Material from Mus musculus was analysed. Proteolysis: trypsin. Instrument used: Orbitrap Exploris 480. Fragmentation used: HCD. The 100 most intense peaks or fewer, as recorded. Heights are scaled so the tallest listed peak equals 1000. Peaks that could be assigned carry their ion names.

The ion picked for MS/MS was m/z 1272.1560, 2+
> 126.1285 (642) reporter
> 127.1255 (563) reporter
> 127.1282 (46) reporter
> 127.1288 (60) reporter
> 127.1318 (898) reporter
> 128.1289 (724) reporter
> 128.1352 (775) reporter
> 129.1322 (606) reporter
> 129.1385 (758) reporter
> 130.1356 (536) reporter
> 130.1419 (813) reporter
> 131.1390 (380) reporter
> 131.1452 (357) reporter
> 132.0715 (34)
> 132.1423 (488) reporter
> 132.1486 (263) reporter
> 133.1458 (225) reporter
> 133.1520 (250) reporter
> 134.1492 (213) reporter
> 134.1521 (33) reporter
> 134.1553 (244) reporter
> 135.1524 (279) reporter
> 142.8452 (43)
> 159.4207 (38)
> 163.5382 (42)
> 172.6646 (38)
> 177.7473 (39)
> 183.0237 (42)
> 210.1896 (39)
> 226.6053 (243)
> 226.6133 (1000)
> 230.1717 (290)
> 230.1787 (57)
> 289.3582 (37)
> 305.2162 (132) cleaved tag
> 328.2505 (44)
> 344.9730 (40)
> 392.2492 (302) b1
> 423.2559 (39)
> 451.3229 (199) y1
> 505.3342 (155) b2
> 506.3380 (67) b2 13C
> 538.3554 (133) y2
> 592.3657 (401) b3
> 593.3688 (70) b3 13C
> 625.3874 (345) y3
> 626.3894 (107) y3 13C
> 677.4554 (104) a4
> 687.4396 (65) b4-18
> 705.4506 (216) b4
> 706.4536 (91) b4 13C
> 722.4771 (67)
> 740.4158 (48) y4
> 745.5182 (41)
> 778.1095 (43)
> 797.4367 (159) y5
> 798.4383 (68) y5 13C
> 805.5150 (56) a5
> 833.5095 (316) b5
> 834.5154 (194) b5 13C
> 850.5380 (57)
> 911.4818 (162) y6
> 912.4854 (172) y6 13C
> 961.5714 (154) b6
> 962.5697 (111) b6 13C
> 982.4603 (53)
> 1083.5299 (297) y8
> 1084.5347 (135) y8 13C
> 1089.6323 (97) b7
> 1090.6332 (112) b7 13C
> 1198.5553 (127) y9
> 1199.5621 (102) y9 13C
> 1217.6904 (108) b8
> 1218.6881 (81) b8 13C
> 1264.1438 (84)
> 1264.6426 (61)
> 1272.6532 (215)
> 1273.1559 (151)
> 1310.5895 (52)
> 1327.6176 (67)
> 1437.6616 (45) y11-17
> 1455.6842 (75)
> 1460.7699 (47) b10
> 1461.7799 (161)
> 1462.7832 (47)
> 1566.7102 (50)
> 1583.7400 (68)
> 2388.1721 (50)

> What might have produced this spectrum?
  [+304.2071]-SLSLQQQQQDGDNGDSSK[+304.2071] (0.99)

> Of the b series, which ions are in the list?
b1, b2, b3, b4, b5, b6, b7, b8 and b10.

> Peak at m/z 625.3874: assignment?
The annotation at m/z 625.3874 is y3, which stands for the last 3 residues (SSK), charge 1+.

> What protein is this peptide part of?
Ubiquitin carboxyl-terminal hydrolase 47 (Usp47, Q8BY87), residues 882 to 899.

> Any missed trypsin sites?
No.